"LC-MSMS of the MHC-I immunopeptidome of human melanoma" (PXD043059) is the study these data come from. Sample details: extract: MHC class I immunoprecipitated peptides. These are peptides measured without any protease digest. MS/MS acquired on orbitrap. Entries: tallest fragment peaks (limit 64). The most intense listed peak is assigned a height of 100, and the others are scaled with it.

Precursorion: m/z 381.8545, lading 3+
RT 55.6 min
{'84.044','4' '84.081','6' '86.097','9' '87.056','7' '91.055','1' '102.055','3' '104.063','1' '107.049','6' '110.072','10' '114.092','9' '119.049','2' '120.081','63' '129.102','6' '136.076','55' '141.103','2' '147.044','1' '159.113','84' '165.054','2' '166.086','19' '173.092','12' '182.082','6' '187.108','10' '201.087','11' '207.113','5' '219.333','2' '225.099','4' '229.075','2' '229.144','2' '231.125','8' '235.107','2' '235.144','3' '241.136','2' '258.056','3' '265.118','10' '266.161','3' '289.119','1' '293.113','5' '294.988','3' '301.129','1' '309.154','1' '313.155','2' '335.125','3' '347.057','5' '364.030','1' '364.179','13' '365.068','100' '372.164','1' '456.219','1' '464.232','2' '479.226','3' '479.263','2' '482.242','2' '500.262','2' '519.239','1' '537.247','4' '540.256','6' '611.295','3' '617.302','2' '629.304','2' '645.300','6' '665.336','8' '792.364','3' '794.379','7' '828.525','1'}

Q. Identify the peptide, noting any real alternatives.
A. SVYEKHSFF, almost certain, 99%

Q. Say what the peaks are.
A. 84.044 imm E-H2O | 84.081 imm K-NH3 | 102.055 imm E | 110.072 imm H | 120.081 imm F | 136.076 imm Y | 159.113 a(2) | 166.086 y(1) | 187.108 b(2) | 207.113 int SF-CO | 225.099 int HS | 235.107 int SF | 265.118 int YE-CO | 266.161 int KH | 293.113 int YE | 313.155 y(2) | 364.179 b(6)-NH3^2 | 372.164 int HSF | 479.226 y(7)^2 | 500.262 int KHSF | 519.239 y(4)-H2O | 537.247 y(4) | 665.336 y(5) | 794.379 y(6)

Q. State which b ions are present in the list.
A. b2.

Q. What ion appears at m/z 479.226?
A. The peak at m/z 479.226 comes from y(7)^2, that is, the last 7 residues (YEKHSFF), charge 2+.

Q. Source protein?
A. Protein Lines homolog 1 (LINS1, Q8NG48), residues 354 to 362.

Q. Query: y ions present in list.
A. y1, y2, y4, y5, y6 and y7.